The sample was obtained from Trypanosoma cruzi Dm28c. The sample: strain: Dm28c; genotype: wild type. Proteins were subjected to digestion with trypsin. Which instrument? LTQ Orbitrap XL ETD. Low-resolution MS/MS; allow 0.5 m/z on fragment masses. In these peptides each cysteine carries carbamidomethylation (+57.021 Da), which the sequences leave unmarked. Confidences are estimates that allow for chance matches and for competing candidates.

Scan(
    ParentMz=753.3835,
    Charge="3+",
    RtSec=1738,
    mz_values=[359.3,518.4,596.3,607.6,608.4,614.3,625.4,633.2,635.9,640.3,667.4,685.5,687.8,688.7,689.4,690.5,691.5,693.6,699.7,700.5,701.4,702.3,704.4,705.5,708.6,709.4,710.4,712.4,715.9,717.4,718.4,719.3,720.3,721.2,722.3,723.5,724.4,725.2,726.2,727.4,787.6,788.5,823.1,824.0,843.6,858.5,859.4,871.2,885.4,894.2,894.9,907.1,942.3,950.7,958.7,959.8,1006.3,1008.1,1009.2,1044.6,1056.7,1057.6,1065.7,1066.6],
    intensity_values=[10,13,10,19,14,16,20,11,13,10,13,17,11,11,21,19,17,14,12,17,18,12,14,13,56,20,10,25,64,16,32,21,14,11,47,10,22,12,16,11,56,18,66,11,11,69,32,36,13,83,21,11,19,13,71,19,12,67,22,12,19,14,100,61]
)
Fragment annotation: y(5) (518.4) | b(6)-H2O or y(20)+++ (596.3) | b(6) (614.3) | b(7)-H2O (667.4) | b(7) (685.5) | y(15)++ (708.6) | y(7) (718.4) | y(17)++ (787.6) | y(18)++ (823.1) | y(19)++ (858.5) | b(19)++ (871.2) | y(20)++ (894.2) | b(21)++ (942.3) | y(21)++ (958.7) | b(22)++ (1006.3) | y(22)++ (1008.1) | y(11) (1044.6) | b(23)++ or y(23)-H2O++ (1056.7) | y(23)++ (1065.7)
What it could be:
- KDVEAAAASGSARPSAAAEAAQTK | 99%
Mods: none
Theoretical neutral mass: 2257.1299 Da
Share of listed intensity explained: 48%
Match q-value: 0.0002
Protein: dihydrolipoyllysine-residue acetyltransferase (TCDM_04768, V5BFP9)
Organism: Trypanosoma cruzi
Precursor neutral mass: 2257.129 Da
Order not shown by the fragments: A8-S9, G10-R13, P14-A17, A18-E19, T23-K24